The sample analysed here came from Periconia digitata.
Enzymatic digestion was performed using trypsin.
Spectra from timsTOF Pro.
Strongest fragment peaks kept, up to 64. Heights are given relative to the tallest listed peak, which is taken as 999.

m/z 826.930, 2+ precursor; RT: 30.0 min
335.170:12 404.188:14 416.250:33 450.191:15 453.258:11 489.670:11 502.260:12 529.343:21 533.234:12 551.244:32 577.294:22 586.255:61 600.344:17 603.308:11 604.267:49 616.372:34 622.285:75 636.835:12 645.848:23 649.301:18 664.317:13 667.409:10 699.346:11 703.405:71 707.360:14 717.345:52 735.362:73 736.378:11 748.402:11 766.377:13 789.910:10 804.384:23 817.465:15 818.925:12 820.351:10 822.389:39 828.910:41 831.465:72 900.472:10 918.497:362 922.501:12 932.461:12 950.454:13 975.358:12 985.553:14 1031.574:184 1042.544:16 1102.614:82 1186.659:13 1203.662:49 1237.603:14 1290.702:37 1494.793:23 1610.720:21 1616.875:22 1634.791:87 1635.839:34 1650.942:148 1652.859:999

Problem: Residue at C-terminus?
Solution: R, arginine.

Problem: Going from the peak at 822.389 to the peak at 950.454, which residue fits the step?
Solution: gap=128.065; residue=glutamine (Q); residue mass=128.059

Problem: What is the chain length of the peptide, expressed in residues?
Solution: 16 residues.

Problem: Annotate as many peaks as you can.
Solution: prec 1652.859, y8 918.497, y9 1031.574, y10 1102.614, b7 622.285, b8 735.362, y7 831.465, y6 703.405, b8-H2O 717.345, b7-H2O 604.267, y11 1203.662, b9 822.389, y12 1290.702, y5 616.372, b6 551.244, y12^2+ 645.848, b9-H2O 804.384, y14 1494.793, y4 529.343, b5 450.191, b13 1237.603, b10 950.454, y12-H2O^2+ 636.835, b6-H2O 533.234, y8-H2O 900.472, y15-NH3^2+ 789.910

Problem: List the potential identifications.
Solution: GTGFSTAISQSSLQLR
Confidence: very strong

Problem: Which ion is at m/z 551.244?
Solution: That peak, m/z 551.244, is b6: the first 6 residues (GTGFST), charge 1+.

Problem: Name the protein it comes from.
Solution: Proline iminopeptidase (PDIGIT_LOCUS11913, A0A9W4XNU6), residues 102 to 117.

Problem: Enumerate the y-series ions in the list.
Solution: y4, y5, y6, y7, y8, y9, y10, y11, y12 and y14.